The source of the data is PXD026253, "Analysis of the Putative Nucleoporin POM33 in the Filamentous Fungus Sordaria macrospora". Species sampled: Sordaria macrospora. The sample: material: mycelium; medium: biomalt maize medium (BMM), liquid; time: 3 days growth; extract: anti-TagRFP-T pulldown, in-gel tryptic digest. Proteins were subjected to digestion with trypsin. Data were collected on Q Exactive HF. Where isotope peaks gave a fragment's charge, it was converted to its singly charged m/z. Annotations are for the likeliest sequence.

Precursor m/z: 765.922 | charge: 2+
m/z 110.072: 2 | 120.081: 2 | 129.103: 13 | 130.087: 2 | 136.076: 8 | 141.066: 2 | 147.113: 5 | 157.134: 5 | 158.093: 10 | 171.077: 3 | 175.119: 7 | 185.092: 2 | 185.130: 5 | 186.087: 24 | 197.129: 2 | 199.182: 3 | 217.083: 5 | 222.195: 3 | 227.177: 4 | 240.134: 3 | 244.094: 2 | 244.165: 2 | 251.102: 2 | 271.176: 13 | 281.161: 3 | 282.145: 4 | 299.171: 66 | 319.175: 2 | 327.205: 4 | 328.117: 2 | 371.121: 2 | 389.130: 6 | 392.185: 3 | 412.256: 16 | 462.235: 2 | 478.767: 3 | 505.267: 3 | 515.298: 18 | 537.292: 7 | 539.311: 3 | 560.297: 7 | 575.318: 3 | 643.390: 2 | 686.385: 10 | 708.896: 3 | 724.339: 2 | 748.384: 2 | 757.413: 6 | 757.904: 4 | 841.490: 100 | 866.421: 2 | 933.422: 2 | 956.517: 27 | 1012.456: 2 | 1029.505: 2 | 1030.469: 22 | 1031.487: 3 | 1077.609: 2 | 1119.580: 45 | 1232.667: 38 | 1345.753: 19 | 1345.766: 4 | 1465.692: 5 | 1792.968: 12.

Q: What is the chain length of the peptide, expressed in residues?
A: 14 amino acid residues.

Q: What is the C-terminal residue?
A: R = arginine.

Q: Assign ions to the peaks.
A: y1 175.119, y3 319.175, y5 515.298, y6 643.390, y8 841.490, y9 956.517, y9 2+ 478.767, y10 1119.580, y10 2+ 560.297, y11 1232.667, y12 1345.753, y13 2+ 708.896, b2 186.087, b3 299.171, b4 412.256, b5 575.318, b3-H2O 281.161, b3-NH3 282.145, a2 158.093, a3 271.176, precursor-NH3 2+ 757.413, int. AL-CO 157.134, int. AL 185.130, int. PV 197.129, int. LL-CO 199.182, int. LL 227.177, int. PTK 327.205, int. LYD 392.185, int. LLYD 505.267, immonium Y 136.076

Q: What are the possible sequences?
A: NALLYDPTKPVGSR
Confidence: strong, 90%

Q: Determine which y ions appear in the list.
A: y1, y3, y5, y6, y8, y9, y10, y11, y12 and y13.

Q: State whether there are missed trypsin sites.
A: None were missed.

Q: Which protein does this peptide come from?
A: WSC domain-containing protein (SMACR_04850, A0A8S8ZXU5), residues 708 to 721.

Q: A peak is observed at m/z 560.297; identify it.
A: The ion at m/z 560.297 is y10 2+, corresponding to the last 10 residues (YDPTKPVGSR), charge 2+.